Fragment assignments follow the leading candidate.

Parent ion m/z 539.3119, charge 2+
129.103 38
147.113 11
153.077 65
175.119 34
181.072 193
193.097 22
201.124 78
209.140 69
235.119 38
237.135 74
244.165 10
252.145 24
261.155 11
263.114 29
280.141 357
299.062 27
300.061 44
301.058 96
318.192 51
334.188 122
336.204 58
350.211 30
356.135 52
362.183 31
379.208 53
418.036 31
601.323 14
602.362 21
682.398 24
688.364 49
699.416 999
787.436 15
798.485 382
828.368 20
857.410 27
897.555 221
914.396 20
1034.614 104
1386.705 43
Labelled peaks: a1 at 153.077 | y1 at 175.119 | b1 at 181.072 | a2 at 252.145 | b2 at 280.141 | y7++ at 350.211 | b3 at 379.208 | y6 at 602.362 | y7 at 699.416 | y8 at 798.485 | y9 at 897.555
Proposed sequence: (+43.01)-HVVPAATALR
Assignment confidence: 85%
Also possible: none close
Elemental formula: C47H80N16O13 | Precursor error: +0.2 ppm | Bonds covered: 5 of 9 | Organism: Trichoplusia ni

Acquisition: The study's record names Spodoptera frugiperda and Trichoplusia ni. Experimental condition: strain: High Five; material: cells; extract: tryptic peptides, high pH reversed-phase prefractionated; method: MaxQuant Andromeda peak list, HCD FTMS. The sample was digested using trypsin. These are deconvoluted peaks, so an ion of higher charge, the precursor included, can appear at its 1+ m/z.